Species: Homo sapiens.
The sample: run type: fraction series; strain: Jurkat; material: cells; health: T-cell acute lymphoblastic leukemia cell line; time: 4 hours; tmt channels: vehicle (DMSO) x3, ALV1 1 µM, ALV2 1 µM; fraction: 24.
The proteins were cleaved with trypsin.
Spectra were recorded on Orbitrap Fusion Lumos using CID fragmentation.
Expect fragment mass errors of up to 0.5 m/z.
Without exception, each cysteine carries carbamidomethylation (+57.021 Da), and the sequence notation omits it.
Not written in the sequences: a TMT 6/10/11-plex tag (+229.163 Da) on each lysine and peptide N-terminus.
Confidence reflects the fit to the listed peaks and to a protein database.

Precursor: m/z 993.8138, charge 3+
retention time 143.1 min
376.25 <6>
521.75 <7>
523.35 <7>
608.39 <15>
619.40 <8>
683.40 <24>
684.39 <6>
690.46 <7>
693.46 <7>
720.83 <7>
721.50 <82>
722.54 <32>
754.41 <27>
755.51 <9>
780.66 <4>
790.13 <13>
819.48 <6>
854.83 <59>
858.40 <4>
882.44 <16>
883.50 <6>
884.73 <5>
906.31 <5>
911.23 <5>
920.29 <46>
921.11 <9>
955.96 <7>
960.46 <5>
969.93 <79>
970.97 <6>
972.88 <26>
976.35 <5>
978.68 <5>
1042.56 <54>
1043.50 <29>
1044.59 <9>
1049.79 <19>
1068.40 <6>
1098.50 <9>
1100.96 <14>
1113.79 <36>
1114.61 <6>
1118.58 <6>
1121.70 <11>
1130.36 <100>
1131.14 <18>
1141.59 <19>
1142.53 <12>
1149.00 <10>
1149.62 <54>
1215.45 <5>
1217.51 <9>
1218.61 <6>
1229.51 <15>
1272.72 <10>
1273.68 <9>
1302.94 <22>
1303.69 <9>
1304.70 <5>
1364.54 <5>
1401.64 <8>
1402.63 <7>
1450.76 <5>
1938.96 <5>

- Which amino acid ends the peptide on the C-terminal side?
  Lysine, i.e. K.

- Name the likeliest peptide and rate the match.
  1. HLGAIPPESGDFQEMVCQACM[Oxidation]K	99%

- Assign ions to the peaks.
  y1	376.25
y2	523.35
y3	683.40
y4	754.41
y5	882.44
y6	1042.56
y6 2+	521.75
y7	1141.59
y8	1272.72
y9	1401.64
y17 2+	1130.36
b4	608.39
b5	721.50
b11	1303.69
b12	1450.76
b13 2+	790.13
b14 2+	854.83
b15 2+	920.29
b16 2+	969.93
b17 2+	1049.79
b18 2+	1113.79
b19 2+	1149.00
b20 2+	1229.51
b21 2+	1302.94
a5	693.46
y3 isotope	684.39
b5 isotope	722.54
y4 isotope	755.51
y5 isotope	883.50
y6 isotope	1043.50
y7 isotope	1142.53
y8 isotope	1273.68
b11 isotope	1304.70
y9 isotope	1402.63

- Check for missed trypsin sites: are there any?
  The peptide contains none.